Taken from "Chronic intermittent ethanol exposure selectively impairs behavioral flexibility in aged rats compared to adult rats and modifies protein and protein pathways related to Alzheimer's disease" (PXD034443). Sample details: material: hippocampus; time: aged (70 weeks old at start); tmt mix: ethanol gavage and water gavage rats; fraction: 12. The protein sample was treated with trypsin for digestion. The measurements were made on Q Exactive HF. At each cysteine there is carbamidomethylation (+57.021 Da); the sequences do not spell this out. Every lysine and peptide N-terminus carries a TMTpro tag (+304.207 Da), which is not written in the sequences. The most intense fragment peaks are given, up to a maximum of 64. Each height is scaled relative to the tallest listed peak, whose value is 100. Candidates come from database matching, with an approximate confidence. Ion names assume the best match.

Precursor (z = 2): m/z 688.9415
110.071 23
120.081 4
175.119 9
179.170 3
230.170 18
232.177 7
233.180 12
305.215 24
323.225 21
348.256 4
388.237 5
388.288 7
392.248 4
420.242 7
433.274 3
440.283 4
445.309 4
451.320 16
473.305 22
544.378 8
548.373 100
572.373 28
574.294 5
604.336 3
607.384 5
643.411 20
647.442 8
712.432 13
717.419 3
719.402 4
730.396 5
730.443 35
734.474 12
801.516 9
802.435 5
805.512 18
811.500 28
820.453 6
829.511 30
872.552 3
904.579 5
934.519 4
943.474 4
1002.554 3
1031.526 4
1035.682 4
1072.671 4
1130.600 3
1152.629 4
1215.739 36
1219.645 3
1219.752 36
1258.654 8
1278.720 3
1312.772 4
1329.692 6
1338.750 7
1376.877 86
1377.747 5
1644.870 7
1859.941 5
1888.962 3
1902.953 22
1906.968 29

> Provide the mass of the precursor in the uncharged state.
Evaluating 2 × (m/z − 1.00728) gives 1375.868 Da.

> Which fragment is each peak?
451.320 is y_1+, 548.373 is y_2+, 647.442 is y_3+, 734.474 is y_4+, 805.512 is y_5+, 904.579 is y_6+, 473.305 is b_2+, 572.373 is b_3+, 643.411 is b_4+, 730.443 is b_5+, 829.511 is b_6+, 712.432 is b_5-H2O+, 811.500 is b_6-H2O+, 445.309 is a_2+, 544.378 is a_3+, 801.516 is a_6+, 1376.877 is prec+, 305.215 is cleaved tag

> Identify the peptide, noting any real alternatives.
PAVASVPK
Certainty: confident, 99%
Other contenders: -

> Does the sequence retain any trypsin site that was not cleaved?
There are none.

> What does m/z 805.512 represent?
The peak at m/z 805.512 is assigned to y_5+, which represents the last 5 residues (ASVPK), charge 1+.

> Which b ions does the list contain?
b2, b3, b4, b5 and b6.